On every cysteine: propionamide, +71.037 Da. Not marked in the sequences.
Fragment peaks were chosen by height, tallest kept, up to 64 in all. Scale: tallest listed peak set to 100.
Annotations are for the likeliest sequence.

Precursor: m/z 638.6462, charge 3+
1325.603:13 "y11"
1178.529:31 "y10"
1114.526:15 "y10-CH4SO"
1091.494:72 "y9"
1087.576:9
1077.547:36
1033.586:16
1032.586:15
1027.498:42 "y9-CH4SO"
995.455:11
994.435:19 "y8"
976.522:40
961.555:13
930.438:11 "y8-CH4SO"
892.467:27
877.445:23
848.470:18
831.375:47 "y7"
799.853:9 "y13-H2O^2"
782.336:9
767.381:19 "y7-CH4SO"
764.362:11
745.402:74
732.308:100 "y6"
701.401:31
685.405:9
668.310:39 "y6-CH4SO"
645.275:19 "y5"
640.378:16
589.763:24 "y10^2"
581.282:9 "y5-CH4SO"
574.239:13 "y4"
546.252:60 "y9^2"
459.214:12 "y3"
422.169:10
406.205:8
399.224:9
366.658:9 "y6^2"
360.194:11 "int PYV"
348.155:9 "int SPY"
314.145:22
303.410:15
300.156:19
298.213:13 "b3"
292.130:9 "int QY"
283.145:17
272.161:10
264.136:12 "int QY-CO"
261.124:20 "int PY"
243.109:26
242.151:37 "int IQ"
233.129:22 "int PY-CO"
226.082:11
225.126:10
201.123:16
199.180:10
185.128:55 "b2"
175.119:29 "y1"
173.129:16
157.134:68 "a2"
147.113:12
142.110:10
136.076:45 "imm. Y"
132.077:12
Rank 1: ALIQYFSPYVSADM[+15.9949]HR
Probability: 0.99
Other contenders: none in contention
Modifications: oxidation on M14
Formula: C87H128N22O25S
Error: +1.4 ppm
Intensity explained: 60%
Bond coverage: 12 of 15
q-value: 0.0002
Protein: COP9 signalosome complex subunit 1 (GPS1, Q13098)
Organism: Homo sapiens
Observed mass: 1912.917 Da
Stretches of unproven order: A1-L2, Q4-Y5, M14-H15

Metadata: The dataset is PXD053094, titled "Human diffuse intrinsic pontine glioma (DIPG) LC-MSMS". Organism of origin: Homo sapiens. Recorded for this sample: material: anti-Flag immunoprecipitate from whole-cell lysate; extract: Flag affinity pull-down, SDS-PAGE gel bands. Enzymatic digestion was performed using trypsin. The spectra come from Q Exactive HF, and fragmentation was by HCD.